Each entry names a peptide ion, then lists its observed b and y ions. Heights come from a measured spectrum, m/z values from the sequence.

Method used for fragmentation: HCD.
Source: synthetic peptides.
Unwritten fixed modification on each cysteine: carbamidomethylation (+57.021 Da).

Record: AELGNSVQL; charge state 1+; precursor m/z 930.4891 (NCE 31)
201.087 95 b2
260.160 100 y2
314.171 51 b3
359.229 18 y3
371.193 43 b4
485.235 44 b5
572.267 100 b6
617.325 9 y6
671.336 39 b7
730.409 21 y7
799.394 19 b8

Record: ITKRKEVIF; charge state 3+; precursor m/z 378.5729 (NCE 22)
166.086 35 y1
215.139 1 b2
279.170 1 y2
314.219 18 b5(2+)
428.274 21 b7(2+)
460.290 6 y7(2+)
484.816 100 b8(2+)
510.814 32 y8(2+)
855.541 3 b7

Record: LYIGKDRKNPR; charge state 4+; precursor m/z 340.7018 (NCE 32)
175.119 5 y1
272.172 6 y2
277.155 2 b2
324.190 1 y8(3+)
335.709 14 y5(2+)
386.215 3 y3
393.222 6 y6(2+)
447.260 1 b4
457.270 8 y7(2+)
485.781 100 y8(2+)
514.310 6 y4
542.323 27 y9(2+)

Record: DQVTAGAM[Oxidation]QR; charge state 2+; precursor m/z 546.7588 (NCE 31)
175.119 3 y1
244.093 100 b2
303.178 2 y2
325.158 3 y6(2+)
343.161 11 b3
375.682 2 y7(2+)
444.209 4 b4
450.213 3 y3
521.250 5 y4
578.271 38 y5
649.309 38 y6
750.356 72 y7
849.425 39 y8

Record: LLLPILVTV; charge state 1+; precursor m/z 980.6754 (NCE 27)
227.175 10 b2
340.259 12 b3
437.312 42 b4
550.396 57 b5
641.423 100 y6
663.480 52 b6
754.507 16 y7
762.549 47 b7
863.596 8 b8

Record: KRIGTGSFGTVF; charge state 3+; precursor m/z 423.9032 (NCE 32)
166.086 100 y1
265.155 4 y2
285.203 2 b2
350.709 4 b7(2+)
423.224 4 y4
424.243 4 b8(2+)
452.754 5 b9(2+)
503.277 6 b10(2+)
552.812 2 b11(2+)
556.357 2 b5
613.378 6 b6
700.410 12 b7
847.478 5 b8
904.500 13 b9
1005.548 5 b10

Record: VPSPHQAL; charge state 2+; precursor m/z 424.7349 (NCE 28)
132.102 5 y1
197.128 7 b2
203.139 4 y2
284.160 1 b3
323.669 5 b6(2+)
331.198 3 y3
359.188 5 b7(2+)
375.201 100 y7(2+)
468.257 13 y4
518.272 2 b5
565.309 20 y5
646.331 2 b6
652.341 14 y6
717.368 1 b7
749.394 23 y7

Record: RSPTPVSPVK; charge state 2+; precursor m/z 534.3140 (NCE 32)
147.113 52 y1
244.140 4 b2
246.181 5 y2
270.150 4 b5(2+)
319.685 4 b6(2+)
343.234 52 y3
363.201 13 b7(2+)
411.727 9 b8(2+)
430.266 25 y4
442.241 23 b4
626.387 9 y6
638.362 35 b6
725.394 100 b7
824.488 6 y8
911.520 7 y9
921.515 42 b9